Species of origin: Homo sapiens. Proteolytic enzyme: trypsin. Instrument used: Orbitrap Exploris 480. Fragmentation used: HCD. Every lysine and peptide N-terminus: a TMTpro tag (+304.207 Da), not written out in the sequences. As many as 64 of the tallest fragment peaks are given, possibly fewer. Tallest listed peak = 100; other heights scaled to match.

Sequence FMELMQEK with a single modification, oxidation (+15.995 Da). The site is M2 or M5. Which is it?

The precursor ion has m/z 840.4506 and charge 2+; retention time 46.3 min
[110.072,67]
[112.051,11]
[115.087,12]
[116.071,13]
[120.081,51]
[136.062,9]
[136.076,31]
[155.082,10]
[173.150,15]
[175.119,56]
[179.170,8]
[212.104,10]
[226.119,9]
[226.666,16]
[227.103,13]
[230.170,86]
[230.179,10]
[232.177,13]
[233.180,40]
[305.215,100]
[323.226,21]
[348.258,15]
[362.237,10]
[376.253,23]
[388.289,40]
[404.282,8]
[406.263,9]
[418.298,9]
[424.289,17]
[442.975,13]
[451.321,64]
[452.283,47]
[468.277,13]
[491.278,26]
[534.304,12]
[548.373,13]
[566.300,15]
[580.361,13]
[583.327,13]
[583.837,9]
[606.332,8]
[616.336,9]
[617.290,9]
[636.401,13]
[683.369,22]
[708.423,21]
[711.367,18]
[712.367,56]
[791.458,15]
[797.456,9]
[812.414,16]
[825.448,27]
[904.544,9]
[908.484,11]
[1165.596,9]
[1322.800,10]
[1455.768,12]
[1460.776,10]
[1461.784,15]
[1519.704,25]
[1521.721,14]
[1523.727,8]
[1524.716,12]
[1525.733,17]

Position of the modification: M5. Written out: FMELM(ox)QEK. The modification must be on M5, not on M2, to fit b2 at 583.327, b3 at 712.367 and b4 at 825.448.

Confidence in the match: 99%
Matched peaks:
120.08	imm(F)
305.22	tag ion
424.29	a1
451.32	y1
452.28	b1
580.36	y2
583.33	b2
708.42	y3
712.37	b3
791.46	y4-CH4SO
797.46	a4
825.45	b4
904.54	y5-CH4SO
908.48	b5-CH4SO
1165.60	b7-CH4SO